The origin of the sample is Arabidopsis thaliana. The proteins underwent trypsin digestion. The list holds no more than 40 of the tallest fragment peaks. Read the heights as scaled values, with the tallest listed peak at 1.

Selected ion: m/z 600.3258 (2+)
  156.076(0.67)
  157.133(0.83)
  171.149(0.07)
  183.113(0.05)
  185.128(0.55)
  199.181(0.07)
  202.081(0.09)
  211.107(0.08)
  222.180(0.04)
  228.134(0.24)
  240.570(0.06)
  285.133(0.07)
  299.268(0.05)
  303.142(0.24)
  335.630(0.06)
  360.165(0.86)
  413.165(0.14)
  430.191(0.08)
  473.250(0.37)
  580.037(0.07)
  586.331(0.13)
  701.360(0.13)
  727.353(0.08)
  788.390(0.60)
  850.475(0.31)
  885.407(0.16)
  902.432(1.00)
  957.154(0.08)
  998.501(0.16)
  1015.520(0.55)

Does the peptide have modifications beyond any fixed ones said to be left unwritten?
Modifications to report: none.

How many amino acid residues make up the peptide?
11 amino acid residues.

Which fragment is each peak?
y8	902.43
y3	360.17
a2	157.13
y1	156.08
y7	788.39
b2	185.13
y9	1015.52
y4	473.25
y2	303.14
int LN	228.13
y8-NH3	885.41
y5	586.33
y6	701.36
int NS	202.08
int LNSD	430.19
y2-H2O	285.13

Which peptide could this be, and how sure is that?
ALLNSDLIGFH (very strong, 99%)

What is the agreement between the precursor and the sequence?
By calculation the m/z is 600.3246, which means an error of +2.0 ppm.

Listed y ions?
y1, y2, y3, y4, y5, y6, y7, y8 and y9.